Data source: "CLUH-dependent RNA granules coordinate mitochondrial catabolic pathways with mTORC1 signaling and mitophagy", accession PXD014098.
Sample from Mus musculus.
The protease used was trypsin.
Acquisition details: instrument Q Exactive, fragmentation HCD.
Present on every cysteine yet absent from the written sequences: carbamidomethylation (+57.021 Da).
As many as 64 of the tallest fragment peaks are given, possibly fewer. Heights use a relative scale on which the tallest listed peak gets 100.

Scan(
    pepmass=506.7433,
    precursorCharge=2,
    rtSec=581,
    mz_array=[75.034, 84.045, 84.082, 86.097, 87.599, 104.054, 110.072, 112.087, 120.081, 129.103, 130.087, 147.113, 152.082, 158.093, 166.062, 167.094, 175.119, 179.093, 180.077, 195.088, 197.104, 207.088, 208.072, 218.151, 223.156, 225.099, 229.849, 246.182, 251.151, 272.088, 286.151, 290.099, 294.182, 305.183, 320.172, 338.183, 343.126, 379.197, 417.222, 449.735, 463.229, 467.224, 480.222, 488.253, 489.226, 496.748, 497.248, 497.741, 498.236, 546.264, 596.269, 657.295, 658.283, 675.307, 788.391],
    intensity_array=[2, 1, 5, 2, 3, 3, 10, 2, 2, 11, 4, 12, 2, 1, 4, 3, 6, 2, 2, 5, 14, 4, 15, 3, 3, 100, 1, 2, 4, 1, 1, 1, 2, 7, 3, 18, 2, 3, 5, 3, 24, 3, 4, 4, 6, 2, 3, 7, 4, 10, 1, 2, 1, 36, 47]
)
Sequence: SHIEENQR (0.99)
Mods: none
Error: -1.3 ppm
Intensity explained: 72%
Bonds covered: 6 of 7
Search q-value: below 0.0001
From protein: Regulator of microtubule dynamics protein 3 (Rmdn3, Q3UJU9)
Protein's organism: Mus musculus
Stretches of unproven order: N6-Q7
Peak identities:
- 225.099: b2
- 788.391: y6
- 675.307: y5
- 463.229: y7++
- 338.183: b3
- 197.104: a2
- 110.072: immonium H
- 546.264: y4
- 497.741: precursor-H2O++
- 175.119: y1
- 417.222: y3
- 251.151: internal-HI
- 498.236: precursor-NH3++
- 207.088: b2-H2O
- 467.224: b4
- 320.172: b3-H2O
- 223.156: internal-HI-CO
- 86.097: immonium L/I
- 657.295: y5-H2O
- 112.087: immonium R-NH3
- 658.283: y5-NH3
- 596.269: b5
- 84.045: immonium E-H2O
- 158.093: y1-NH3
- 286.151: y2-NH3